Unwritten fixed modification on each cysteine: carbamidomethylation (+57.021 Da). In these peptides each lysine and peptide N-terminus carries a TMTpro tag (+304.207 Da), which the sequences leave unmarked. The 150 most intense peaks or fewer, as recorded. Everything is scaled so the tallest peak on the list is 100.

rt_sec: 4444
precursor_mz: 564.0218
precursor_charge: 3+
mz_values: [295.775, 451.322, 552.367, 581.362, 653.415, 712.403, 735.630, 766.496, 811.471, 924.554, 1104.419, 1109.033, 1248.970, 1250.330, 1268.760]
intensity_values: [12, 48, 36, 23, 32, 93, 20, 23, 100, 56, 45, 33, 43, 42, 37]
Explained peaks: y1 451.322; y2 552.367; y3 653.415; y4 766.496; b2 581.362; b3 712.403; b4 811.471; b5 924.554
Match: LYMVLITTK
Posterior probability: 99%
Lower-ranked matches: none
Chemical formula: C67[13C]14H138N12[15N]4O19S | Theoretical neutral mass: 1689.0396 Da | Precursor error: +2.3 ppm | Explained intensity: 64% | Backbone bonds with an ion: 7 of 8 | Source protein: Coatomer subunit delta (ARCN1, P48444) | Taxon: Homo sapiens

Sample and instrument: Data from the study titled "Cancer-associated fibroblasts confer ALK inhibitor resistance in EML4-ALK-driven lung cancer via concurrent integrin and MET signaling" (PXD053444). The sample under study is from Homo sapiens. Sample details: run type: fraction series; extract: whole proteome (no phospho-enrichment); tmt channels: vehicle (DMSO) or ALK inhibitor (AL1), monoculture or coculture with fibroblasts, 4 replicates each; fraction: 15. The proteins were cleaved with trypsin. The instrument in this experiment was Q Exactive.